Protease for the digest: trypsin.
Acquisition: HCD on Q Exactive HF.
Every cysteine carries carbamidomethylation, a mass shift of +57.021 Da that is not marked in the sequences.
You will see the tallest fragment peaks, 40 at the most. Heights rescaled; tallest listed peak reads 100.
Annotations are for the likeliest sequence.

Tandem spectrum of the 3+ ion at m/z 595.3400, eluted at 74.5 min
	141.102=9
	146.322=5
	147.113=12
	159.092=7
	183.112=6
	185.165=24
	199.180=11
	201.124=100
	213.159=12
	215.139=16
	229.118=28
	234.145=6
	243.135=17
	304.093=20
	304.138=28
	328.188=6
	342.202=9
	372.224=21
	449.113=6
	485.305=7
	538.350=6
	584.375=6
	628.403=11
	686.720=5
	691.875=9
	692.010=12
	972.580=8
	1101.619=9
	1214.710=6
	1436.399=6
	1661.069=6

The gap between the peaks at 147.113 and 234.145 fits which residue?
The gap amounts to 87.032; the matching residue is serine (S) at residue mass 87.032.

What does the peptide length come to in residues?
The peptide is 16 residues long.

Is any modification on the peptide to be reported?
Modifications to report: none.

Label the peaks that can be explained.
- 201.124: a2
- 229.118: b2
- 185.165: internal IV-CO
- 243.135: internal IE
- 215.139: internal IE-CO
- 213.159: internal IV
- 147.113: y1
- 628.403: y6
- 1101.619: y10
- 342.202: internal VIE
- 972.580: y9
- 1214.710: y11
- 328.188: b3
- 234.145: y2

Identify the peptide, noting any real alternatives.
#1 DIVIEIEDTKPLLASK | 0.99

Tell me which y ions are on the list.
y1, y2, y6, y9, y10 and y11.

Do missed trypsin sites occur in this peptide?
No site was missed.

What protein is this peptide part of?
Myoferlin (MYOF, F1N3I4), residues 1412 to 1427.